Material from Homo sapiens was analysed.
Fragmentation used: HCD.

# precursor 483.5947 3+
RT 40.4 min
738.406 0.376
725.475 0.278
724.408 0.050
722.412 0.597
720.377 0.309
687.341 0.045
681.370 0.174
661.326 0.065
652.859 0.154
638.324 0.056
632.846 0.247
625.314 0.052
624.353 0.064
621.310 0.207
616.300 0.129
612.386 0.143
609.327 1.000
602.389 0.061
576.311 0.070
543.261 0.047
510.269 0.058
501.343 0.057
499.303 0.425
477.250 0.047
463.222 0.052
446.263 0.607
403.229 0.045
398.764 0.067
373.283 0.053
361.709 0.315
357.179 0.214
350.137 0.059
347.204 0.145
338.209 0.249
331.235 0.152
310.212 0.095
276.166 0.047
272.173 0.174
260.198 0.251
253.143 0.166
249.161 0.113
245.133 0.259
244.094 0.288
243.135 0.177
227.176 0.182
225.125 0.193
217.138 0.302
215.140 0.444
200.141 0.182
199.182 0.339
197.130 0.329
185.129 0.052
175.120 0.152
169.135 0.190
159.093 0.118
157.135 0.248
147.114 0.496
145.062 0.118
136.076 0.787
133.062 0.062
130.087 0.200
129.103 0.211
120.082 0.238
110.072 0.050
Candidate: SPSGRQ[Deamidated]LLYDAIK, probability 0.90
PTMs: deamidation on Q6; Monoisotopic mass: 1447.7671 Da; Mass error: -3.3 ppm; Bonds covered: 7 of 12; Species: Homo sapiens; Precursor neutral mass: 1447.762 Da; Order taken from the database: S1-P2, S3-L7
Peak annotations:
609.327: y5+
136.076: Y immonium
446.263: y4+
722.412: y6+
147.114: y1+
361.709: y6++
260.198: y2+
632.846: y11++
129.103: y1-H2O+
130.087: y1-NH3+
331.235: y3+
350.137: int YDA
463.222: int LYDA